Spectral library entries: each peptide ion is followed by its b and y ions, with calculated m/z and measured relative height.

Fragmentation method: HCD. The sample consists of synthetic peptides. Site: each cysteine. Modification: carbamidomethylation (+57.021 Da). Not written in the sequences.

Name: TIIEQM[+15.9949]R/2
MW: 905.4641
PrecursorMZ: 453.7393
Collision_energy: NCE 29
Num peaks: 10
175.1190 6 y1+
215.1390 44 b2+
322.1544 2 y2+
328.2231 3 b3+
346.6734 17 y5++
403.2155 2 y6++
450.2129 15 y3+
579.2555 31 y4+
692.3396 100 y5+
805.4236 2 y6+

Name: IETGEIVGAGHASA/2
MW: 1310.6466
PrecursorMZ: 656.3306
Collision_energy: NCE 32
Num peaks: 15
243.1339 100 b2+
344.1816 11 b3+
385.1830 20 y4+
401.2031 21 b4+
442.2045 30 y5+
513.2416 20 y6+
530.2457 20 b5+
570.2631 97 y7+
643.3297 4 b6+
669.3315 75 y8+
782.4155 31 y9+
911.4581 8 y10+
968.4796 28 y11+
1069.5272 59 y12+
1198.5698 9 y13+

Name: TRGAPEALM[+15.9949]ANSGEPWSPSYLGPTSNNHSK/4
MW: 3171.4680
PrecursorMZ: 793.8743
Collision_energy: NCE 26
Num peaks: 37
147.1128 10 y1+
234.1448 5 y2+
342.1772 10 b7++
386.2146 17 b4+
398.7192 22 b8++
442.7147 12 y8++
471.2254 9 y9++
472.2369 55 b9++
507.7555 15 b10++
564.7770 7 b11++
591.2848 23 y16+++
599.2896 10 y5+
608.2930 30 b12++
609.2991 7 y11++
612.3100 20 b6+
683.3471 48 b7+
686.3217 6 y6+
701.3415 26 y13++
744.8575 17 y14++
796.4312 59 b8+
884.4221 30 y8+
886.4070 100 b17++
886.4235 100 y16++
941.4435 48 y9+
943.4666 28 b9+
979.4556 16 y18++
980.4507 23 b28+++
1014.5037 13 b10+
1022.9716 14 y19++
1054.5276 13 y10+
1079.9930 15 y20++
1115.5116 12 y21++
1116.5232 9 b21++
1401.6427 28 b14+
1401.6431 28 b27++
1401.6757 28 y13+
1488.7078 7 y14+

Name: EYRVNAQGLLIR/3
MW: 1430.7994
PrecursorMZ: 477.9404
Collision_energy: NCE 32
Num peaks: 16
175.1190 25 y1+
201.1472 2 y3++
257.6892 1 y4++
288.2030 21 y2+
367.1850 2 b6++
401.2871 50 y3+
449.2143 6 b3+
514.3712 16 y4+
570.3540 7 y10++
571.3926 100 y5+
651.8857 4 y11++
662.3256 12 b5+
699.4512 8 y6+
733.3628 15 b6+
770.4883 2 y7+
861.4213 2 b7+